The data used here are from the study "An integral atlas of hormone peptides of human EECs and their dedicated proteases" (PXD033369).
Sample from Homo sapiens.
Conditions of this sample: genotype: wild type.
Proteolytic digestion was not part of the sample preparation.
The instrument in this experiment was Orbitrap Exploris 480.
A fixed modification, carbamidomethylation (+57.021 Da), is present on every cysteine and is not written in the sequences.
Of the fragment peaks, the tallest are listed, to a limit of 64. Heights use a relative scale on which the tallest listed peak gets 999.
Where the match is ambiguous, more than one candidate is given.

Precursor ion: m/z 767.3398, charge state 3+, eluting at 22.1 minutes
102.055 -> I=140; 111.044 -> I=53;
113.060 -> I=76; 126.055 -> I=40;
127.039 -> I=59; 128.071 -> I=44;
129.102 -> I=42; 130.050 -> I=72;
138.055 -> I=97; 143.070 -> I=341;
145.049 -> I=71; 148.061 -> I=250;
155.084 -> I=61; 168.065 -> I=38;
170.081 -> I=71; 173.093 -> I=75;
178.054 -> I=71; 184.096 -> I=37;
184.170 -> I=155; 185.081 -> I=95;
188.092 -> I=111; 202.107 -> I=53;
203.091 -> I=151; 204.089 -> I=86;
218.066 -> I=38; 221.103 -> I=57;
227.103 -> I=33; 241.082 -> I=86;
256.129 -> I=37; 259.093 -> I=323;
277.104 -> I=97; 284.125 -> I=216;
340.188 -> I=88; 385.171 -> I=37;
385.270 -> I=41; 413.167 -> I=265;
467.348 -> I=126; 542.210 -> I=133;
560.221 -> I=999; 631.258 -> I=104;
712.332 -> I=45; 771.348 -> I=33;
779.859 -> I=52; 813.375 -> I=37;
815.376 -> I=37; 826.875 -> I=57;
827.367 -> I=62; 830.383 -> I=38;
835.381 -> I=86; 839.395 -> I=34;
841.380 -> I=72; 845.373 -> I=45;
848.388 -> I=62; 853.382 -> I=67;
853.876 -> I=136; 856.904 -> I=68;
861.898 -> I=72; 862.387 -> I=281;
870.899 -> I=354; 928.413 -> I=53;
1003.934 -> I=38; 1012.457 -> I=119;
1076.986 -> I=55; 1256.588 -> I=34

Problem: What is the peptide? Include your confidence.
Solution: LPEPM(ox)QESKAEGNNQAPGEEE [very high]

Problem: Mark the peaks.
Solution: immonium E 102.055, y1-H2O 130.050, y1 148.061, int PG 155.084, int PE 227.103, y2-H2O 259.093, y2 277.104, int PGE 284.125, b3 340.188, int PGEE 413.167, y5-H2O 542.210, y5 560.221, y6 631.258, b6 712.332, b14++ 771.348, b15++ 835.381, b7 841.380, b16-H2O++ 861.898, b16-NH3++ 862.387, b16++ 870.899, b8 928.413, b19++ 1012.457, b20++ 1076.986, b11 1256.588

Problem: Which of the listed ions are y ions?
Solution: y1, y2, y5 and y6.

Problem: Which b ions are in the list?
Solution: b3, b6, b7, b8, b11, b14, b15, b16, b19 and b20.

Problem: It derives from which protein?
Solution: Chromogranin-A (CHGA, P10645), residues 154 to 174.

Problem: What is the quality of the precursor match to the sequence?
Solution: Against the calculated m/z of 767.3376, the error is +2.8 ppm.